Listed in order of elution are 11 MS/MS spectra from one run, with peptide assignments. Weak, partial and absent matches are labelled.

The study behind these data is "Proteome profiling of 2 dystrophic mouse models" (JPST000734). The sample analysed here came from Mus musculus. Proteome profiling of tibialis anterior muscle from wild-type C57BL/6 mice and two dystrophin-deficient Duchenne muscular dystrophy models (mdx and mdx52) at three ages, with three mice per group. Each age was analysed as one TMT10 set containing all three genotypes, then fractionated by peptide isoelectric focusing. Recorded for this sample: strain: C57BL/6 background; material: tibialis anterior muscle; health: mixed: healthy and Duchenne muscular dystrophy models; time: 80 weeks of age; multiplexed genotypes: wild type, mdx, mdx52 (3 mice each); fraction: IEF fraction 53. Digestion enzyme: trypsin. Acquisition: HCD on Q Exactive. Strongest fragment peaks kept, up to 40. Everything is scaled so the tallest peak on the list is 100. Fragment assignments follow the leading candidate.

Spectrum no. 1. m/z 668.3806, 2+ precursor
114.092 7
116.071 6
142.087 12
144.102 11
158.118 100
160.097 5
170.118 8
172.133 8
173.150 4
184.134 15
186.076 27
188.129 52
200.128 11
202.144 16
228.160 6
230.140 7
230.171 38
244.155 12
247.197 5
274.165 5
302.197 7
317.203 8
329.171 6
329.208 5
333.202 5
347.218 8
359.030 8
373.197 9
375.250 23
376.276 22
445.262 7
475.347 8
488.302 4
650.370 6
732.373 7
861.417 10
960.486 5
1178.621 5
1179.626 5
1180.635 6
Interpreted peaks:
230.171,cleaved tag
317.203,b(1)+
376.276,y(1)+
445.262,b(2)+
475.347,y(2)+
488.302,a(3)+
732.373,b(5)+
861.417,b(6)+
960.486,b(7)+
Possible peptides: {"[TMT6plex]-SQASEEVK[TMT6plex]": "75%", "something unlisted": "25%"}
Precursor neutral mass: 1334.747 Da

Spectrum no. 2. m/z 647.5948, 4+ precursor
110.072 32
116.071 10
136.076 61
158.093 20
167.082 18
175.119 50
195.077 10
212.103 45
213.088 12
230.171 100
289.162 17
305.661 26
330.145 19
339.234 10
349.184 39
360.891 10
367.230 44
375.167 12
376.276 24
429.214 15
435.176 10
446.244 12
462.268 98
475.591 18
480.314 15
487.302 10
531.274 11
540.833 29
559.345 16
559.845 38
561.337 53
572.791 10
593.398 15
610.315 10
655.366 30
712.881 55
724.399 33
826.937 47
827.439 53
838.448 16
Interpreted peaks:
110.072,imm. H
136.076,imm. Y
158.093,y(1)-NH3+
175.119,y(1)+
212.103,int PN
213.088,int DP
230.171,cleaved tag
305.661,b(3)++
339.234,a(1)+
349.184,y(3)+
360.891,b(5)+++
367.230,b(1)+
375.167,int PNY
462.268,y(4)+
475.591,b(9)+++
540.833,b(5)++
561.337,y(5)+
610.315,b(3)+
655.366,b(8)++
712.881,b(9)++
724.399,y(6)+
826.937,b(11)++
827.439,b(11)++ iso1
838.448,y(7)+
Possible peptides: {"[TMT6plex]-HENLK[TMT6plex]GGDDLDPNYVLSSR": "99%"}
Chemical formula: C106[13C]8H181N29[15N]2O37
Matched intensity: 78%
Bond coverage: 12 of 18
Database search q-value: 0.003
Precursor neutral mass: 2586.350 Da

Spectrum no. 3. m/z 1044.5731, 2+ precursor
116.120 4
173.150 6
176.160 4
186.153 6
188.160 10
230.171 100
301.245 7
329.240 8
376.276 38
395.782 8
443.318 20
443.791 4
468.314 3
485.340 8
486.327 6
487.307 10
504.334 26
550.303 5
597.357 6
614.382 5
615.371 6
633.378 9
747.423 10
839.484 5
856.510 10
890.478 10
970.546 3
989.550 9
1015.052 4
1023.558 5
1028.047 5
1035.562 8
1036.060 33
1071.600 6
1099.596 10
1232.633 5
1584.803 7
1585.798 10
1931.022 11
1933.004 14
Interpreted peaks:
230.171,cleaved tag
301.245,a(1)+
329.240,b(1)+
376.276,y(1)+
468.314,b(2)-NH3+
485.340,b(2)+
486.327,y(2)-H2O+
487.307,y(2)-NH3+
504.334,y(2)+
550.303,b(7)++
597.357,b(3)-NH3+
614.382,b(3)+
615.371,y(3)-H2O+
633.378,y(3)+
747.423,y(4)+
839.484,b(5)-NH3+
856.510,b(5)+
890.478,y(5)+
970.546,b(6)+
989.550,y(6)+
1035.562,precursor-H2O++
1036.060,precursor-NH3++
1071.600,a(7)+
1099.596,b(7)+
1232.633,y(8)+
1584.803,b(11)+
1585.798,y(11)-H2O+
Possible peptides: {"[TMT6plex]-VRELENEVE[Methyl]NEQK[TMT6plex]": "90%"}
Chemical formula: C83[13C]8H152N22[15N]2O31
Matched intensity: 78%
Bond coverage: 11 of 12
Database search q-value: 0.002
Precursor neutral mass: 2087.132 Da

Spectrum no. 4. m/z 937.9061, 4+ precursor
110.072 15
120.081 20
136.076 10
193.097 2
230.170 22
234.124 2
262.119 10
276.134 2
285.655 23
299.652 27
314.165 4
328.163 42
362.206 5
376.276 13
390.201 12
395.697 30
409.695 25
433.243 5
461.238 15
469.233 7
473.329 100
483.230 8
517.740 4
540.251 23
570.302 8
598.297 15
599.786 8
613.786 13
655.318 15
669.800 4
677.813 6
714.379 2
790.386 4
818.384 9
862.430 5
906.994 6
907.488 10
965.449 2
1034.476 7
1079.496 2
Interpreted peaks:
110.072,imm. H
120.081,imm. F
136.076,imm. Y
230.170,cleaved tag
234.124,int FN-CO
262.119,int FN
276.134,int FQ
299.652,b(3)++
328.163,b(4)++
362.206,a(1)+
376.276,y(1)+
390.201,b(1)+
409.695,b(5)++
433.243,a(2)+
461.238,b(2)+
473.329,y(2)+
483.230,b(6)++
517.740,y(7)++
540.251,b(7)++
570.302,a(3)+
598.297,b(3)+
613.786,b(8)++
655.318,b(4)+
677.813,b(9)++
790.386,a(5)+
818.384,b(5)+
862.430,y(5)+
965.449,b(6)+
1034.476,y(7)+
1079.496,b(7)+
Possible peptides: {"[TMT6plex]-C[Carbamidomethyl]AHGYFNFQEGGC[Carbamidomethyl]IAC[Carbamidomethyl]DC[Carbamidomethyl]SHLGN[Deamidated]NC[Carbamidomethyl]DPK[TMT6plex] with an M+1 precursor": "85%", "something unlisted": "15%"}
Chemical formula: C150[13C]8H233N43[15N]2O51S5
Matched intensity: 82%
Bond coverage: 13 of 27
Precursor neutral mass: 3747.595 Da (M+1 peak)

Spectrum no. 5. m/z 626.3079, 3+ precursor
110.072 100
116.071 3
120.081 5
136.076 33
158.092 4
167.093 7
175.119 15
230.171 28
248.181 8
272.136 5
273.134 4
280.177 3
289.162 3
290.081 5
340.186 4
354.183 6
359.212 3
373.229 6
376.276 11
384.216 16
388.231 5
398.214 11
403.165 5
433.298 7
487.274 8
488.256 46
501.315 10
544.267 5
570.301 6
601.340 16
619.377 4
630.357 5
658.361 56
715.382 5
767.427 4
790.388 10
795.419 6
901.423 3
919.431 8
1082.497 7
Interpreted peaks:
110.072,imm. H
136.076,imm. Y
158.092,y(1)-NH3+
175.119,y(1)+
230.171,cleaved tag
272.136,y(2)-NH3+
289.162,y(2)+
290.081,int EC[Carbamidomethyl]
373.229,b(1)+
388.231,y(3)+
398.214,b(5)++
403.165,int C[Carbamidomethyl]EL
488.256,b(2)+
501.315,y(4)+
544.267,b(7)++
601.340,b(3)+
630.357,y(5)+
658.361,b(4)+
767.427,a(5)+
790.388,y(6)+
795.419,b(5)+
901.423,y(7)-H2O+
919.431,y(7)+
1082.497,y(8)+
Possible peptides: {"[TMT6plex]-E[Methyl]DLGHYEC[Carbamidomethyl]ELVNR": "80%", "[TMT6plex]-ED[Methyl]LGHYEC[Carbamidomethyl]ELVNR": "10%"}
Too few site-determining ions to place the modification firmly.
Precursor neutral mass: 1875.902 Da

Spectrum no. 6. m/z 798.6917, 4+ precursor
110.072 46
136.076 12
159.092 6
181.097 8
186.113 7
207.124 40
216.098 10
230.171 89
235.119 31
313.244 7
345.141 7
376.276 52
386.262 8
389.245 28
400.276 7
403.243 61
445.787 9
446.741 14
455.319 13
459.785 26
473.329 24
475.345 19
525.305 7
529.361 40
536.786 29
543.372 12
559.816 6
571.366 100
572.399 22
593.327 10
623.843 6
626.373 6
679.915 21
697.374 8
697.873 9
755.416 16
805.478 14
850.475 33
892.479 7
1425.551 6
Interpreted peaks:
110.072,imm. H
159.092,imm. W
207.124,int PH-CO
216.098,int SQ
230.171,cleaved tag
235.119,int PH
345.141,int SQE
376.276,y(1)+
403.243,b(4)++
459.785,b(5)++
475.345,y(2)+
525.305,b(6)++
529.361,y(5)++
543.372,a(2)+
559.816,b(7)-H2O++
571.366,b(2)+
572.399,y(3)+
623.843,b(8)-H2O++
679.915,y(7)++
697.374,b(9)++
697.873,b(9)++ iso1
805.478,b(4)+
850.475,y(10)++
Possible peptides: {"[TMT6plex]-IK[Succinyl]PHLMSQEVPEDWDK[TMT6plex]QPVK[TMT6plex]": "90%"}
Chemical formula: C136[13C]12H234N31[15N]3O41S
Matched intensity: 76%
Bond coverage: 11 of 19
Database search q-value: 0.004
Precursor neutral mass: 3190.738 Da

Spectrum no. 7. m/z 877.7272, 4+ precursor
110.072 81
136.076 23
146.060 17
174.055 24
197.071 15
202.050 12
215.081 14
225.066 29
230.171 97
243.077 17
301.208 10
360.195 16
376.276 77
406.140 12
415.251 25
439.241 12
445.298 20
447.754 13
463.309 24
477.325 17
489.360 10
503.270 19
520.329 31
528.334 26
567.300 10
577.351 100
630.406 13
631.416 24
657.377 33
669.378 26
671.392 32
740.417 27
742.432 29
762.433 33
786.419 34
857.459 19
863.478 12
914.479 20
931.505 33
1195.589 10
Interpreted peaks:
110.072,imm. H
230.171,cleaved tag
301.208,b(1)+
376.276,y(1)+
477.325,y(2)+
631.416,y(7)++
671.392,b(4)+
742.432,b(5)+
Possible peptides: {"[TMT6plex]-ALQEAHQQTLD[Dehydrated]DLQAEEDK[TMT6plex]VNTLTK[TMT6plex]": "10%", "[TMT6plex]-ALQEAHQQTLDD[Dehydrated]LQAEEDK[TMT6plex]VNTLTK[TMT6plex]": "10%", "[TMT6plex]-ALQEAHQQTLDDLQAEED[Dehydrated]K[TMT6plex]VNTLTK[TMT6plex]": "10%", "something unlisted": "70%"}
Too few site-determining ions to place the modification firmly.
Precursor neutral mass: 3506.880 Da

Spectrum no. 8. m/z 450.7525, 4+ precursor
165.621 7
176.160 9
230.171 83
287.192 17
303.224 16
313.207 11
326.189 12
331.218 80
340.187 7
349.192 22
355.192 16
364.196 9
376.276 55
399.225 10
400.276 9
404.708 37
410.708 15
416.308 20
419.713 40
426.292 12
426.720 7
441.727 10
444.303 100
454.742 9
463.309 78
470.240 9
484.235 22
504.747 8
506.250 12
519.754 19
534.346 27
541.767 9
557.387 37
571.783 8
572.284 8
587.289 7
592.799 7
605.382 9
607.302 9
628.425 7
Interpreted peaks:
230.171,cleaved tag
303.224,a(1)+
331.218,b(1)+
376.276,y(1)+
416.308,a(2)+
426.292,b(2)-H2O+
444.303,b(2)+
463.309,y(2)+
534.346,y(3)+
557.387,b(3)+
605.382,y(4)+
628.425,b(4)+
Possible peptides: {"[TMT6plex]-TLLASEEAIAASK[TMT6plex] with a calcium ion in place of two protons (+37.947 Da) (unlocalised)": "90%"}
Precursor neutral mass: 1798.981 Da

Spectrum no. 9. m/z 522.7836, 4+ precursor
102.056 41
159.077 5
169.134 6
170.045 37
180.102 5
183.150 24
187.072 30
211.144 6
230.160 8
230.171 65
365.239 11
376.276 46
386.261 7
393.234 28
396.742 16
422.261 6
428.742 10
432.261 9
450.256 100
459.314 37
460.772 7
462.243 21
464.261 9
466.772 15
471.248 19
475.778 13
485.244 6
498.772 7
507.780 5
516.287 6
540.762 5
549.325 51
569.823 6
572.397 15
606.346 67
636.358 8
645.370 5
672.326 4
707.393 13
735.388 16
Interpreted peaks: none made
Possible peptides: no reliable match
Precursor neutral mass: 2087.105 Da

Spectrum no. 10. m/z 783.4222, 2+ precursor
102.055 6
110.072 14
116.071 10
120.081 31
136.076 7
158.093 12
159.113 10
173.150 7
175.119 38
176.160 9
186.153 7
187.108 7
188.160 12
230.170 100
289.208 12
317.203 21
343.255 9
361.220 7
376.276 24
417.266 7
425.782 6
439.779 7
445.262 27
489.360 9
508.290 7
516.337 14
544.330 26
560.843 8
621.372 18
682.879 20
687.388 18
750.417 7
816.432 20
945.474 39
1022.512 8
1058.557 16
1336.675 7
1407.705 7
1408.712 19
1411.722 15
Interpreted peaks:
102.055,imm. E
120.081,imm. F
158.093,y(1)-NH3+
159.113,int SV-CO
175.119,y(1)+
187.108,int SV
230.170,cleaved tag
289.208,a(1)+
317.203,b(1)+
361.220,y(3)+
417.266,a(2)+
445.262,b(2)+
508.290,y(4)+
516.337,a(3)+
544.330,b(3)+
621.372,y(5)+
687.388,b(4)+
750.417,y(6)+
816.432,b(5)+
945.474,b(6)+
1022.512,y(8)+
1058.557,b(7)+
Possible peptides: {"[TMT6plex]-SQVE[Methyl]EELFSVR": "90%"}
Chemical formula: C66[13C]4H113N16[15N]O23
Matched intensity: 70%
Bond coverage: 9 of 10
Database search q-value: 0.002
Precursor neutral mass: 1564.830 Da

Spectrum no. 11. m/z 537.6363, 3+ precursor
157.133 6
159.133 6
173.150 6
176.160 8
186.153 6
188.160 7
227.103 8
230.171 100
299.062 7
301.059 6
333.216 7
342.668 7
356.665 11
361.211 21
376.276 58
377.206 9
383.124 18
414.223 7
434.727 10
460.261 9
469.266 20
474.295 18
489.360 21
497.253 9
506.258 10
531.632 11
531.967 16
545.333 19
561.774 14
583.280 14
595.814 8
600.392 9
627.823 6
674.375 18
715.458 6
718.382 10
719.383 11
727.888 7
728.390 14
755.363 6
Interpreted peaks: none made
Possible peptides: unassigned
Precursor neutral mass: 1609.887 Da